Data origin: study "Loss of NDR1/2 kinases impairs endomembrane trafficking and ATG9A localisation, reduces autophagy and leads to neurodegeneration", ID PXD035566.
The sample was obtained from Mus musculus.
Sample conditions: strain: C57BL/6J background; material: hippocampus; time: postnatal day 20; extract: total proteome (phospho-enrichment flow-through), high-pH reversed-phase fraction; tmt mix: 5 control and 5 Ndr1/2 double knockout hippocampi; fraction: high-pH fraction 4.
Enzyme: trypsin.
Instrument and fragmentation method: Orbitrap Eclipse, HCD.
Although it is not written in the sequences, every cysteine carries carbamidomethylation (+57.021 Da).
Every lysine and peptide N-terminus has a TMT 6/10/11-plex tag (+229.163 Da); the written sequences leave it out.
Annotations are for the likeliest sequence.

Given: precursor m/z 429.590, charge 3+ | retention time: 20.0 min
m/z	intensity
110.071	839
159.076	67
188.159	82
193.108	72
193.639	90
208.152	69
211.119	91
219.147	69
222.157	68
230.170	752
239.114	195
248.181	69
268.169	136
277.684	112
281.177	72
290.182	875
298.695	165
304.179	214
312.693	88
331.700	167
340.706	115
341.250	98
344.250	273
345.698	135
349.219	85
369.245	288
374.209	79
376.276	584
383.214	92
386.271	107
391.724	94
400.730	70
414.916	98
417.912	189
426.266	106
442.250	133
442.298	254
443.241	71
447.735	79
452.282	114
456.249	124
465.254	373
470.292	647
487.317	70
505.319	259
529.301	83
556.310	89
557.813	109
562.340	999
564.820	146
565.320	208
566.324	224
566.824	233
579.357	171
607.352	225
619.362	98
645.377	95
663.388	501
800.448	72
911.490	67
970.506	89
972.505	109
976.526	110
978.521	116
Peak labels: [(110.071, "H immonium"), (159.076, "internal TG"), (193.639, "b1^2"), (211.119, "internal TH-CO"), (230.170, "tag ion"), (239.114, "internal TH"), (304.179, "b3-NH3^2"), (312.693, "b3^2"), (376.276, "y1"), (383.214, "b5-NH3^2"), (386.271, "b1"), (391.724, "b5^2"), (400.730, "y5^2"), (442.250, "y6-H2O^2"), (447.735, "b6-NH3^2"), (456.249, "b6^2"), (470.292, "b2-NH3"), (487.317, "b2"), (505.319, "y2"), (562.340, "y3"), (607.352, "b3-NH3"), (645.377, "y4-H2O"), (663.388, "y4"), (800.448, "y5"), (911.490, "b6")]
Peptide call: RTHTGEK (99%)
Modified residues: only the fixed ones; Calculated mass: 1285.7508 Da; Share of listed intensity explained: 52%; Cleavages seen: 6 of 6; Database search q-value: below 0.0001